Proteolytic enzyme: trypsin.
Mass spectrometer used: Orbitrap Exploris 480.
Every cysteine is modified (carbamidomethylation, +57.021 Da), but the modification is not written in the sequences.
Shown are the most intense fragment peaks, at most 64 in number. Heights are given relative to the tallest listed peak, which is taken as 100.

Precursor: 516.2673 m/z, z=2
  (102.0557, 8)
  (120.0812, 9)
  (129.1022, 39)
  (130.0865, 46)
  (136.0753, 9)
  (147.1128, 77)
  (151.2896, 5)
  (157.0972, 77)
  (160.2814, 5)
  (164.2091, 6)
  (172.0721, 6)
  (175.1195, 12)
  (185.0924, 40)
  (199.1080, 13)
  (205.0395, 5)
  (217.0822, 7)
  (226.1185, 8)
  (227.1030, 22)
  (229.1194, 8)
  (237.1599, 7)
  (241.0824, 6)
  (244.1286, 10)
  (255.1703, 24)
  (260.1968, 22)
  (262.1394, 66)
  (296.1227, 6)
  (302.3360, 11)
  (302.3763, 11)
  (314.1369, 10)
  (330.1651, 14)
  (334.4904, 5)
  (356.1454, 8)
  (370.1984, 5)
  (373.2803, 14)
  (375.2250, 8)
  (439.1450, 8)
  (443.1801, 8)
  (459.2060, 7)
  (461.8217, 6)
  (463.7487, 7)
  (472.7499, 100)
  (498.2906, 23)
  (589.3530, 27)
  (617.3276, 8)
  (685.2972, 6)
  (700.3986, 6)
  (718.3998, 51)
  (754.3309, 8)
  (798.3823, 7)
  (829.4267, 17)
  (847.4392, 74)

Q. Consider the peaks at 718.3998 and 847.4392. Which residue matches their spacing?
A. The observed gap, 129.0394, agrees with the residue mass of glutamate (E), 129.0426.

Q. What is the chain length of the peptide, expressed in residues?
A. A total of 9 residues.

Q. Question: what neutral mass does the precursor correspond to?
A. 1030.520 Da, where the mass equals 2 times (m/z − 1.00728).

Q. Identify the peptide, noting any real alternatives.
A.
1) SPEESELLK, near certain, 99%

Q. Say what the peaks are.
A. Imm-E 102.0557, y1-18 129.1022, y1-17 130.0865, y1 147.1128, a2 157.0972, b2 185.0924, PE-28 internal 199.1080, ES internal 217.0822, PE internal 227.1030, y2 260.1968, b3-18 296.1227, b3 314.1369, SEL internal 330.1651, PEE internal 356.1454, y3 373.2803, b4 443.1801, ESEL internal 459.2060, y8-18^2 463.7487, y8^2 472.7499, y5 589.3530, y6 718.3998, b7-18 754.3309, y7-18 829.4267, y7 847.4392

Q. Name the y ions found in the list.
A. y1, y2, y3, y5, y6, y7 and y8.

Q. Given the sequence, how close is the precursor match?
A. The calculated value is m/z 516.2664, and the resulting error is +1.7 ppm.

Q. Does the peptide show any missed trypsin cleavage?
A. There are none.